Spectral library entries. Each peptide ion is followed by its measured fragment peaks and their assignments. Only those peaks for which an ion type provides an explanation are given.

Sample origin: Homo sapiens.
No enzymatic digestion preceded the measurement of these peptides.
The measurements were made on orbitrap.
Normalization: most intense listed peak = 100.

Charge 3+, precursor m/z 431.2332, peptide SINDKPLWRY
136.076 7 immonium Y
159.092 2 immonium W
173.129 92 a2
182.082 3 y1
201.124 6 b2
202.083 3 int ND-CO
230.078 3 int ND
244.130 5 int DK
321.156 1 y2-NH3
338.184 3 y2
524.263 9 y3
553.324 2 int PLWR
637.348 8 y4
717.377 3 y5-NH3
734.399 100 y5
845.471 1 y6-NH3
862.492 9 y6
1074.536 3 y8-NH3
1091.566 7 y8
1291.679 17 prec
P(correct): 99%

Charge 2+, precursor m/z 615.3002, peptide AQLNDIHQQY
86.096 20 immonium L/I
101.072 10 immonium Q
110.072 25 immonium H
136.075 35 immonium Y
172.108 5 a2
182.081 25 y1
200.103 100 b2
251.150 4 int IH
266.125 22 int HQ
313.188 6 b3
343.163 3 int LND
379.211 3 int IHQ
394.181 3 int HQQ
421.174 3 y3-NH3
438.202 3 y3
480.224 12 int NDIH
558.230 4 y4-NH3
575.257 38 y4
671.318 3 y5-NH3
688.342 11 y5
803.364 6 y6
900.380 9 y7-NH3
917.413 24 y7
1013.465 6 y8-NH3
1030.496 47 y8
P(correct): 99%

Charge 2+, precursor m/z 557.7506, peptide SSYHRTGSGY
110.072 24 immonium H
136.076 86 immonium Y
145.061 2 int GS
147.077 20 a2
159.077 1 int TG
175.072 12 b2
182.082 24 y1
239.103 14 y2
273.136 3 int YH-CO
294.169 2 int HR
301.131 4 int YH
320.124 5 b3-H2O
326.136 3 y3
365.147 1 y4-H2O
380.182 1 y7-H2O++
438.705 1 b8++
447.199 6 a4
466.197 1 y5-H2O
475.197 3 b4
484.208 3 y5
622.295 2 y6-H2O
623.283 5 y6-NH3
631.296 7 b5
640.305 45 y6
732.342 2 b6
759.347 7 y7-H2O
777.364 100 y7
789.366 4 b7
858.387 2 b8-H2O
876.403 1 b8
905.428 2 a9
922.409 1 y8-H2O
933.413 12 b9
940.429 46 y8
1027.457 7 y9
1114.492 33 prec
P(correct): 99%